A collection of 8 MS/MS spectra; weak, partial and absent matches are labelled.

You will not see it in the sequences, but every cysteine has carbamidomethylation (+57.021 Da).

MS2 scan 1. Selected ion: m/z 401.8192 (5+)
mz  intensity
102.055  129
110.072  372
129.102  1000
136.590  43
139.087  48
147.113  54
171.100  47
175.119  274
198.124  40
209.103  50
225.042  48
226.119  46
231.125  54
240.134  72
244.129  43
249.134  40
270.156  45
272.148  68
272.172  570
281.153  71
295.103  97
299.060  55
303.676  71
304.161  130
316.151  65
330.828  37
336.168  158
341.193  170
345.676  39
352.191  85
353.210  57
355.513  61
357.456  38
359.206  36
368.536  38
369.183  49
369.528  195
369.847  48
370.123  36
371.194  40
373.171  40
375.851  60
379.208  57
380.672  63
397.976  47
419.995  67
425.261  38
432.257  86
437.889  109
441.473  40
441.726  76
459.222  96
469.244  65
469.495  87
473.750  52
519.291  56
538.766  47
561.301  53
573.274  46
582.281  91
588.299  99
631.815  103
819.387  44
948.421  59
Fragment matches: -
Likeliest peptide: unidentified

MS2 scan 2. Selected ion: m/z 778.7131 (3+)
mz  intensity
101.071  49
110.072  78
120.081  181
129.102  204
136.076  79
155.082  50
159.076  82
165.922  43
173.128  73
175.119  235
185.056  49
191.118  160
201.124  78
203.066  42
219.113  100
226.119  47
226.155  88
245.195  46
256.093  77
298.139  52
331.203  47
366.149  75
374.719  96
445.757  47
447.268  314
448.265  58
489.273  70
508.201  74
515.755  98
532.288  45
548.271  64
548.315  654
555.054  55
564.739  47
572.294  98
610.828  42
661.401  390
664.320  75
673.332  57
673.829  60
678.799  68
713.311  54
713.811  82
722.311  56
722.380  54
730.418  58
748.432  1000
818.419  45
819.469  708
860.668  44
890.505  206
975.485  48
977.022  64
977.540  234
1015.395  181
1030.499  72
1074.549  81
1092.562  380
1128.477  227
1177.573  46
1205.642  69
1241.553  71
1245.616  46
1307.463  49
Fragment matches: -
Likeliest peptide: none found

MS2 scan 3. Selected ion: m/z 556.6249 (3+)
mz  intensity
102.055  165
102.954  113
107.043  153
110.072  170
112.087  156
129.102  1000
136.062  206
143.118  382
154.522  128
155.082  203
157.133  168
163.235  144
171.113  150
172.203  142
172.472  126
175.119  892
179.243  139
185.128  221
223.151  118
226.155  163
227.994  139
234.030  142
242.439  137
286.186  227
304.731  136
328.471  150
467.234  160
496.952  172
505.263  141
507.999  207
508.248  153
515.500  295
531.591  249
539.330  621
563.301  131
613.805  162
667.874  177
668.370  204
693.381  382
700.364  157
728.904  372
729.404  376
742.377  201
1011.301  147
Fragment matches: -
Likeliest peptide: no peptide assigned

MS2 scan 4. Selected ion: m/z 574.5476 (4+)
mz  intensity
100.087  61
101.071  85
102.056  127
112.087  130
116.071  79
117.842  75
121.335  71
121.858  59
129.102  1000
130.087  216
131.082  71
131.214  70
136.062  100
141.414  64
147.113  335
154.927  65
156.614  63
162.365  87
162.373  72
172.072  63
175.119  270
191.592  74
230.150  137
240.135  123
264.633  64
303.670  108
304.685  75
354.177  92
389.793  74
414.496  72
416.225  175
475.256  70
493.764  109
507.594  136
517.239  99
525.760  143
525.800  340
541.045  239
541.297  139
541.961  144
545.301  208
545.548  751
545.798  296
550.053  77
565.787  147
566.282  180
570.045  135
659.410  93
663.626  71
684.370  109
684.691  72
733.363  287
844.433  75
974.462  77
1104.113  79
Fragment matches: -
Likeliest peptide: unidentified

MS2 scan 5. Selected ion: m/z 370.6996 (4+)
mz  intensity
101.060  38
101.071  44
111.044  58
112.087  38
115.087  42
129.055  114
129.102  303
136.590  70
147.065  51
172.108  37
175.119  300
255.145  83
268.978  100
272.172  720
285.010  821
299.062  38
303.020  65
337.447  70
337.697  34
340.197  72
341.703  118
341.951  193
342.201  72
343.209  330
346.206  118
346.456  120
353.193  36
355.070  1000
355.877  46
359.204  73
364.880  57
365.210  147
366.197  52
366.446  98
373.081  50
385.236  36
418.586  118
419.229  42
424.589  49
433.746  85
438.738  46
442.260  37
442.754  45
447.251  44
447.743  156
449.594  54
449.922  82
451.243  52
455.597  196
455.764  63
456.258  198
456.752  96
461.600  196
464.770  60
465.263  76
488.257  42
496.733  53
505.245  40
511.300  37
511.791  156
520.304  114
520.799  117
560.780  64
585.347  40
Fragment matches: -
Likeliest peptide: not identified

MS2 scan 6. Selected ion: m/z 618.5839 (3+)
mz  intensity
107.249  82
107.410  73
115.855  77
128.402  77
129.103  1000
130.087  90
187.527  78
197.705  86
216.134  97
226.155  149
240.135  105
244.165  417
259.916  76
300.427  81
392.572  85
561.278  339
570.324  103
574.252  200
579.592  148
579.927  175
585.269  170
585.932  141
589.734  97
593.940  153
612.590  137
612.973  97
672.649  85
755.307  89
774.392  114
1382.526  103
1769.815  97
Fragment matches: -
Likeliest peptide: unassigned

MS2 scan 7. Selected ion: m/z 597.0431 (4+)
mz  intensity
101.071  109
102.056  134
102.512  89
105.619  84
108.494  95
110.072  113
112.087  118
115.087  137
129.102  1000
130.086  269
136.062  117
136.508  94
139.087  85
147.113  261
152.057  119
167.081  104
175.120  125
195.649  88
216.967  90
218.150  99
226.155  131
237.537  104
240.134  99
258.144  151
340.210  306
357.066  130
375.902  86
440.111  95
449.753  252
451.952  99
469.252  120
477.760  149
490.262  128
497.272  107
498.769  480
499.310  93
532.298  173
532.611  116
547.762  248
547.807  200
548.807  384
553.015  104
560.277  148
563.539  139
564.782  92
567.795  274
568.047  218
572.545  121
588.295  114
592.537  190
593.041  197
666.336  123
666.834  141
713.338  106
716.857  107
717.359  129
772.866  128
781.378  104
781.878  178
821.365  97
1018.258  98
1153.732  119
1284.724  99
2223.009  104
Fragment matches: -
Likeliest peptide: no peptide assigned

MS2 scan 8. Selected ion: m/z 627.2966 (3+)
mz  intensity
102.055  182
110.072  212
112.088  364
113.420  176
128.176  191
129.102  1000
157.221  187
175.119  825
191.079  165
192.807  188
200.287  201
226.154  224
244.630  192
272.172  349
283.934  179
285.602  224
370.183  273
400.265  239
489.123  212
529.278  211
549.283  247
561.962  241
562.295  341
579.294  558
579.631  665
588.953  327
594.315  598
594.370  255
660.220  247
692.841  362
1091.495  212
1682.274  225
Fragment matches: -
Likeliest peptide: unknown

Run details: Species of origin: Homo sapiens. Recorded on Q Exactive HF.